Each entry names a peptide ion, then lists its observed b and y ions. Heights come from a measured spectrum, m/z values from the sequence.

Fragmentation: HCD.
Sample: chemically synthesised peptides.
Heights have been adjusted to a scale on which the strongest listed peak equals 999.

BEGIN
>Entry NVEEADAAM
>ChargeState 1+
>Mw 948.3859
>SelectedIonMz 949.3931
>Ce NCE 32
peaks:
(150.058,49) y1
(214.119,999) b2
(221.095,80) y2
(343.161,644) b3
(472.204,375) b4
(543.241,79) b5
(658.268,166) b6
(729.305,91) b7
END

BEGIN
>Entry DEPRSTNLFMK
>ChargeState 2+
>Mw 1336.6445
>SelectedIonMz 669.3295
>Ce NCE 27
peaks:
(147.113,230) y1
(245.077,30) b2
(278.153,311) y2
(400.680,22) b7++
(425.222,104) y3
(457.222,87) b8++
(498.231,13) b4
(530.757,54) b9++
(538.306,29) y4
(547.295,999) y9++
(585.263,4) b5
(611.816,551) y10++
(652.349,19) y5
(686.310,7) b6
(753.396,6) y6
(800.353,91) b7
(840.428,17) y7
(913.437,274) b8
(1060.506,346) b9
(1093.582,18) y9
(1191.546,199) b10
END

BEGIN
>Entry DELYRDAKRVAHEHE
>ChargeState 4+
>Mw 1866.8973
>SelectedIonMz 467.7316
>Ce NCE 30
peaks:
(148.060,83) y1
(245.077,161) b2
(276.114,7) y4++
(285.119,85) y2
(311.633,2) y5++
(335.846,3) y8+++
(358.161,10) b3
(359.525,222) y9+++
(414.162,17) y3
(416.223,4) b10+++
(439.217,22) y7++
(439.902,4) b11+++
(449.901,47) y11+++
(485.588,8) b12+++
(503.265,24) y8++
(504.255,341) y12+++
(528.602,18) b13+++
(538.783,56) y9++
(541.950,999) y13+++
(551.221,8) y4
(574.289,33) b14+++
(574.296,33) b9++
(584.964,136) y14+++
(596.297,20) y10++
(622.258,5) y5
(677.325,10) b5
(721.326,4) y6
(727.879,10) b12++
(792.352,55) b6
END

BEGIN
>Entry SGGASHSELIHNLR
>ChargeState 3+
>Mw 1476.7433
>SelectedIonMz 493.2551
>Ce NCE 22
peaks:
(145.061,337) b2
(175.119,47) y1
(202.082,272) b3
(270.156,698) y4++
(273.119,225) b4
(288.203,40) y2
(326.698,187) y5++
(357.146,42) b8++
(360.151,66) b5
(383.240,173) y6++
(402.246,317) y3
(413.688,142) b9++
(447.761,37) y7++
(470.230,84) b10++
(491.277,364) y8++
(497.210,74) b6
(538.760,254) b11++
(539.305,703) y4
(559.807,509) y9++
(603.323,999) y10++
(638.841,259) y11++
(652.389,101) y5
(667.352,865) y12++
(695.863,433) y13++
(713.285,115) b8
(765.473,24) y6
(826.369,339) b9
(939.453,199) b10
(981.548,24) y8
END

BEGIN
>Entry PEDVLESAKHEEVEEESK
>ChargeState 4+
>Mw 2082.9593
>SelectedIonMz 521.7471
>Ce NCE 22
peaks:
(147.113,95) y1
(227.103,130) b2
(234.145,722) y2
(342.130,84) b3
(360.674,175) y6++
(363.187,74) y3
(412.535,79) b11+++
(441.198,468) b4
(455.549,638) b12+++
(467.888,454) y12+++
(488.572,445) b13+++
(489.717,84) y8++
(492.230,194) y4
(510.902,129) y13+++
(531.586,212) b14+++
(553.777,162) b10++
(554.282,360) b5
(574.600,180) b15+++
(617.615,999) b16+++
(619.962,442) y16+++
(621.273,438) y5
(622.294,254) y10++
(646.625,117) b17+++
(657.812,184) y11++
(662.976,311) y17+++
(682.820,282) b12++
(683.325,363) b6
(701.328,541) y12++
(720.341,292) y6
(732.354,113) b13++
(765.850,366) y13++
END

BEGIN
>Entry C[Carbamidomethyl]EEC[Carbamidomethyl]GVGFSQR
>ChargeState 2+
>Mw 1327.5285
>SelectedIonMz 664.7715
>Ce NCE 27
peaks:
(175.119,999) y1
(290.081,525) b2
(390.210,229) y3
(419.123,366) b3
(537.278,60) y4
(579.154,149) b4
(594.299,979) y5
(693.368,141) y6
(735.244,76) b6
(750.389,542) y7
(910.420,552) y8
(1039.463,800) y9
(1154.424,456) b10
(1168.505,70) y10
END

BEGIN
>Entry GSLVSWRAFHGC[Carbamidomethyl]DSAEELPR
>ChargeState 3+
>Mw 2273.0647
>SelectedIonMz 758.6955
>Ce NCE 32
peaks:
(145.061,43) b2
(175.119,83) y1
(258.145,217) b3
(272.172,140) y2
(357.213,70) b4
(385.256,190) y3
(429.235,12) b8++
(444.245,12) b5
(514.298,148) y4
(571.299,140) b10++
(599.809,107) b11++
(635.778,234) y11++
(643.341,141) y5
(679.825,53) b12++
(709.312,52) y12++
(714.378,144) y6
(737.338,181) b13++
(744.830,43) y13++
(780.854,43) b14++
(786.426,53) b7
(801.410,446) y7
(822.881,119) y14++
(857.463,94) b8
(880.894,63) b16++
(915.921,208) y15++
(916.437,454) y8
(945.415,76) b17++
(959.437,999) y16++
(1001.957,37) b18++
(1004.531,292) b9
(1008.971,502) y17++
(1065.513,63) y18++
(1076.468,134) y9
(1133.489,497) y10
(1141.590,86) b10
(1270.548,43) y11
END

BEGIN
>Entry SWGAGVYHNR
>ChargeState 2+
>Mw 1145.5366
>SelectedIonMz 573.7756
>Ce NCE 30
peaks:
(175.119,46) y1
(274.119,240) b2
(289.162,52) y2
(331.140,167) b3
(344.680,5) y5++
(373.191,59) y6++
(402.177,22) b4
(408.709,65) y7++
(426.221,111) y3
(437.220,191) y8++
(459.199,15) b5
(530.260,101) y9++
(558.267,7) b6
(589.284,260) y4
(688.353,62) y5
(745.374,359) y6
(816.411,135) y7
(858.389,6) b8
(873.433,999) y8
(972.432,5) b9
END

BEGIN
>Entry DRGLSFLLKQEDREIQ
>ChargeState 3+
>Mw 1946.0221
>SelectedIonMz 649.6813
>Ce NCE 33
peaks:
(147.076,224) y1
(260.160,48) y2
(272.135,34) b2
(338.674,16) b6++
(395.216,39) b7++
(442.241,12) b4
(451.758,10) b8++
(459.220,13) y7++
(523.267,246) y8++
(529.273,136) b5
(545.304,157) y4
(579.835,187) b10++
(636.351,25) y10++
(660.331,228) y5
(676.341,764) b6
(701.870,42) b12++
(753.402,20) y12++
(779.920,34) b13++
(789.425,999) b7
(838.454,24) y14++
(844.442,215) b14++
(900.984,100) b15++
(902.509,727) b8
(917.432,880) y7
(1030.604,125) b9
(1045.527,350) y8
(1158.611,107) y9
END

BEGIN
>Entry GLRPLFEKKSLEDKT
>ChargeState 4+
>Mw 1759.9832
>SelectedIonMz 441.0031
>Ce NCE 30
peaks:
(120.066,284) y1
(164.111,69) b3++
(171.113,67) b2
(212.637,15) b4++
(248.160,161) y2
(269.179,54) b5++
(303.161,26) y5++
(327.214,571) b3
(342.713,39) b6++
(363.187,146) y3
(386.233,42) b10+++
(407.235,29) b7++
(408.887,135) y10+++
(410.724,62) y7++
(424.267,183) b4
(474.772,212) y8++
(478.933,61) y12+++
(492.230,171) y4
(505.284,74) b13+++
(530.966,270) y13+++
(535.329,103) b9++
(537.351,999) b5
(539.293,241) y9++
(547.982,171) b14+++
(568.661,39) y14+++
(578.846,78) b10++
(605.314,58) y5
(612.827,379) y10++
(635.388,65) b11++
(669.369,58) y11++
(684.419,166) b6
(692.346,108) y6
(699.909,115) b12++
(757.422,134) b13++
(813.462,170) b7
(820.441,100) y7
(941.557,76) b8
(948.536,31) y8
END